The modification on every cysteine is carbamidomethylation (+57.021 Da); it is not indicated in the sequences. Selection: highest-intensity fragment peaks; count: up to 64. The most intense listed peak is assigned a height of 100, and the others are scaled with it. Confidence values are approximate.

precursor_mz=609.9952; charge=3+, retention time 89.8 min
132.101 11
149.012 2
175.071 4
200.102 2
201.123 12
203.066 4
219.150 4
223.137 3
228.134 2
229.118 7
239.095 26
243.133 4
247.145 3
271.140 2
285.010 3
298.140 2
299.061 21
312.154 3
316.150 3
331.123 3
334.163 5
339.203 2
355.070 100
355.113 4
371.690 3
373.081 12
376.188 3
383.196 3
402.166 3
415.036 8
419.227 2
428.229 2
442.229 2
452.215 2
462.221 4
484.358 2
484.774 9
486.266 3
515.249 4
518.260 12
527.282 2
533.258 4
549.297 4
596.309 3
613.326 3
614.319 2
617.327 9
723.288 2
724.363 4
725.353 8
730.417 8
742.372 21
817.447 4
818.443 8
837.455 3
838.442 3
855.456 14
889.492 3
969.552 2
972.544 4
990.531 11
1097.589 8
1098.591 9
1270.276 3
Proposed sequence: QAAITQELLEVVAGAN[+0.9840]SL
Confidence in the match: near certain, 98%
Formula: C79H134N20O29
Intensity explained: 29%
Bond coverage: 10 of 17
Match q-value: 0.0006
Protein: ATP synthase gamma chain (atpG, P17253)
Taxon: Synechocystis sp.
Precursor neutral mass: 1826.964 Da
Annotation: 132.101: y(1)+; 334.163: y(3)+; 462.221: y(5)+; 533.258: y(6)+; 200.102: b(2)+; 271.140: b(3)+; 613.326: b(6)+; 742.372: b(7)+; 855.456: b(8)+; 1097.589: b(10)+; 201.123: y(2)-H2O+; 316.150: y(3)-H2O+; 515.249: y(6)-H2O+; 614.319: y(7)-H2O+; 596.309: b(6)-NH3+; 724.363: b(7)-H2O+; 725.353: b(7)-NH3+; 837.455: b(8)-H2O+; 838.442: b(8)-NH3+; 228.134: internal VAG; 331.123: internal GAN[+0.9840]S; 1098.591: b(10)+ isotope

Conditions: The sample originates from Synechocystis sp. PCC 6803 substr. GT-S. Conditions of this sample: treatment: BS3 chemical cross-linking. The peptides result from digestion with trypsin. Source instrument: Q Exactive HF.